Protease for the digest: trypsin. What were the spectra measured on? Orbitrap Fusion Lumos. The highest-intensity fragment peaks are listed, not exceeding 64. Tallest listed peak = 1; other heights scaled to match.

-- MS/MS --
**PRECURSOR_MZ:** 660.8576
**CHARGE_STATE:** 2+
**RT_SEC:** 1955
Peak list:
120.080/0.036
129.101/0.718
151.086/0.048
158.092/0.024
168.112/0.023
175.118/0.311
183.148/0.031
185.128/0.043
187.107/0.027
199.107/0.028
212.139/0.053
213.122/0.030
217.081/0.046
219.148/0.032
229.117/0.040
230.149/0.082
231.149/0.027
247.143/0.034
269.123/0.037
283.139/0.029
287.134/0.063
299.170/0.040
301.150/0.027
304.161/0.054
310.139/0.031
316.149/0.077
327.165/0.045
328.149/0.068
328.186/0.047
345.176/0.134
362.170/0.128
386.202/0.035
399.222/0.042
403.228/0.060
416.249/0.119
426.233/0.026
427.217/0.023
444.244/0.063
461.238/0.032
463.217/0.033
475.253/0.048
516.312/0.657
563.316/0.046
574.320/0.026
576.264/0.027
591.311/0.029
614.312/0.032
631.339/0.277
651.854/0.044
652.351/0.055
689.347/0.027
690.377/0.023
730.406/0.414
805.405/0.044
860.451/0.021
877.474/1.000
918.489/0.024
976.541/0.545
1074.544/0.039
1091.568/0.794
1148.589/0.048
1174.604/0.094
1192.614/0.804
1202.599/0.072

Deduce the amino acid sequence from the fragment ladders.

Precursor m/z 660.8576, charge 2+, neutral mass 1319.701 Da.

y series, C-terminal end first, starting from the mass of water plus a proton (19.018):
y1 175.118: +156.100 = R
y2 304.161: +129.043 = E
y3 403.228: +99.067 = V
y4 516.312: +113.084 = L/I
y5 631.339: +115.027 = D
y6 730.406: +99.067 = V
y7 877.474: +147.068 = F
y8 976.541: +99.067 = V
y9 1091.568: +115.027 = D
y10 1192.614: +101.046 = T
Gap from the last y ion to MH+: 128.09 = K

The b series goes from the N-terminus, and its starting value is a proton (1.007):
b2 230.149: +229.142 = possibly K + T (order not shown)
b3 345.176: +115.027 = D
b4 444.244: +99.068 = V
b5 591.311: +147.067 = F
b6 690.377: +99.066 = V
b7 805.405: +115.028 = D
b8 918.489: +113.084 = L/I
Remaining mass between the last b ion and MH+ - H2O: 384.21 = a stretch of undetermined residues

The match is the peptide KTDVFVDLVER. Its calculated mass is 1319.709 Da. The mass differences alone cannot distinguish L from I.

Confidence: 99%
Ion assignments: y1 = 175.118 | y2 = 304.161 | y3 = 403.228 | y4 = 516.312 | y5 = 631.339 | y6 = 730.406 | y7 = 877.474 | y8 = 976.541 | y9 = 1091.568 | y10 = 1192.614 | b2 = 230.149 | b3 = 345.176 | b4 = 444.244 | b5 = 591.311 | b6 = 690.377 | b7 = 805.405 | b8 = 918.489 | y1-17 = 158.092 | y2-17 = 287.134 | y3-17 = 386.202 | y5-17 = 614.312 | y7-17 = 860.451 | y9-17 = 1074.544 | y10-18 = 1174.604 | b2-18 = 212.139 | b2-17 = 213.122 | b3-18 = 327.165 | b3-17 = 328.149 | b4-18 = 426.233 | b4-17 = 427.217 | a4 = 416.249 | a5 = 563.316 | precursor-18^2+ = 651.854 | precursor-17^2+ = 652.351 | internal-TD = 217.081 | internal-VF-28 = 219.148 | internal-DL = 229.117 | internal-VF = 247.143 | internal-TDV = 316.149 | internal-VDL = 328.186 | internal-DVF = 362.170 | internal-DVFV = 461.238 | internal-TDVF = 463.217 | internal-FVDL = 475.253 | Imm-F = 120.080